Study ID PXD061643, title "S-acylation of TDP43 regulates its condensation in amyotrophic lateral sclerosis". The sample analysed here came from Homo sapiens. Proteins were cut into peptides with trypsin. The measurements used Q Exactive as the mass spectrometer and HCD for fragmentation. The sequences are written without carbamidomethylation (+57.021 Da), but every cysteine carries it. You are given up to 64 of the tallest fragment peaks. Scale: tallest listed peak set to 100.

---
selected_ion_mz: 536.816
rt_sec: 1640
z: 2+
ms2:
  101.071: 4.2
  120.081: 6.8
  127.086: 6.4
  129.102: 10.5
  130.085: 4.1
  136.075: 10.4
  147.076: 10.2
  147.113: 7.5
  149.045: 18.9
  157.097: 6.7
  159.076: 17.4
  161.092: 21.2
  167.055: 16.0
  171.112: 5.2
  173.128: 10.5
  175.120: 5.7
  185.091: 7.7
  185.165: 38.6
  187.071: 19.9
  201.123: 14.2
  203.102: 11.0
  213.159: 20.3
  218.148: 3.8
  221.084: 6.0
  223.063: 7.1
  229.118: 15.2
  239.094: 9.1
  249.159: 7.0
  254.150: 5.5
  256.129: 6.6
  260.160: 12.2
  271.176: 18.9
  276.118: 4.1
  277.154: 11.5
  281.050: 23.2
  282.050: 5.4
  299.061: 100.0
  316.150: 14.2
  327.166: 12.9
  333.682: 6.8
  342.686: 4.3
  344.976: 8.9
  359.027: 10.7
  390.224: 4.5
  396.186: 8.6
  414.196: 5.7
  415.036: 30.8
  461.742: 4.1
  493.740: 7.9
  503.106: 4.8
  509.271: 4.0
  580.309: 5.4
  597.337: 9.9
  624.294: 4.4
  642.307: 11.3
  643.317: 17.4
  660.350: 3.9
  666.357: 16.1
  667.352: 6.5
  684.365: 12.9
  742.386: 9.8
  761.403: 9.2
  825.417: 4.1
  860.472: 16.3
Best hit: VIVTEEAIAK
Assignment confidence: 90%
Molecular formula: C48H85N11O16 | Theoretical neutral mass: 1071.6176 Da | Cleavages seen: 5 of 9 | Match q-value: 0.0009 | Source protein: Alanine--tRNA ligase, cytoplasmic (AARS1, P49588) | Position in protein: 738-747 | Protein's organism: Homo sapiens | Measured neutral mass: 1071.617 Da | Order taken from the database: V1-I2, E5-I8
Labelled peaks:
- 185.165: a2
- 213.159: b2
- 860.472: y8
- 201.123: y2-NH3
- 129.102: y1-H2O
- 761.403: y7
- 147.113: y1
- 130.085: y1-NH3
- 660.350: y6
- 218.148: y2